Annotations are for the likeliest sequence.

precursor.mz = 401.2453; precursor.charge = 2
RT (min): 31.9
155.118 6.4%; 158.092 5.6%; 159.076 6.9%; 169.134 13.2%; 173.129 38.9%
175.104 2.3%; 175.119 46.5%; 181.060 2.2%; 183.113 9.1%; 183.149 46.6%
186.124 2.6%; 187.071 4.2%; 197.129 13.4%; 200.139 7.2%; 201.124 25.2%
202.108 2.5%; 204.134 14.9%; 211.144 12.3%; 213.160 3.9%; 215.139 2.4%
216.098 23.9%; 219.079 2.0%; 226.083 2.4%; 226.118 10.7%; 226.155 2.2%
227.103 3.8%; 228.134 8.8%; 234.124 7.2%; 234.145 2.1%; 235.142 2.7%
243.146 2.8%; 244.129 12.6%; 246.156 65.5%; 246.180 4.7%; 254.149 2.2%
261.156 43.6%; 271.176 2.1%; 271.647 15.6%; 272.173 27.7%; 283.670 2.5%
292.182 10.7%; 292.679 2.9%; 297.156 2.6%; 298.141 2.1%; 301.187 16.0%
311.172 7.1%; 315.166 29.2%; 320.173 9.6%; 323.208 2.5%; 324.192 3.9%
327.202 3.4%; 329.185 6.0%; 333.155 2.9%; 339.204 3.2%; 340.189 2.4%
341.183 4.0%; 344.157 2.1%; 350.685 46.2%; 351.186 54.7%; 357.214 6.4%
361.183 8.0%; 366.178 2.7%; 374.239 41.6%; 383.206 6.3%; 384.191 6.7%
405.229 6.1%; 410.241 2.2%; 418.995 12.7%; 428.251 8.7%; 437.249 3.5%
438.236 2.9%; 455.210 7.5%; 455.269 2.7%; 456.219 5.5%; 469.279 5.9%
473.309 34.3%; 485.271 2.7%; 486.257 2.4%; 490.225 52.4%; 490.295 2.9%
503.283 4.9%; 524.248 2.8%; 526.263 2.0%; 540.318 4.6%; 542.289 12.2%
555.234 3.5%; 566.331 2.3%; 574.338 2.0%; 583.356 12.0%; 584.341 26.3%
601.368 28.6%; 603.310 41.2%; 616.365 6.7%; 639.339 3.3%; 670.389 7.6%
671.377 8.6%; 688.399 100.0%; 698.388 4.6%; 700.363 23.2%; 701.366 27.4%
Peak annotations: 261.156 = y2 +NK | 374.239 = y3 +L | 473.309 = y4 +V | 601.368 = y5 +Q | 301.187 = y5²⁺ | 688.399 = y6 +S | 201.124 = b2 +LS | 329.185 = b3 +Q | 428.251 = b4 +V | 243.146 = y2-H2O | 244.129 = y2-NH3 | 357.214 = y3-NH3 | 584.341 = y5-NH3 | 670.389 = y6-H2O | 671.377 = y6-NH3 | 183.113 = b2-H2O | 311.172 = b3-H2O | 410.241 = b4-H2O | 173.129 = a2 | 297.156 = int. SQV-H2O | 315.166 = int. SQV | 327.202 = int. VLN
Peptide call: LSQVLNK
Confidence: secure, 99%
Monoisotopic mass: 800.4756 Da
Precursor mass error: +0.6 ppm
Cleavages seen: 5 of 6
Source protein: Elongation factor G (fusA, O66428)
Residues whose order the peaks leave open: N6-K7

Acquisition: Taxonomy: Aquifex aeolicus. Conditions of this sample: strain: VF5; material: cells; medium: SME mineral medium with thiosulfate under H2/CO2; time: late exponential phase; extract: total protein extract (5% SDS), S-Trap digestion. Digestion of the proteins employed trypsin. Run on Q Exactive, fragmented with HCD.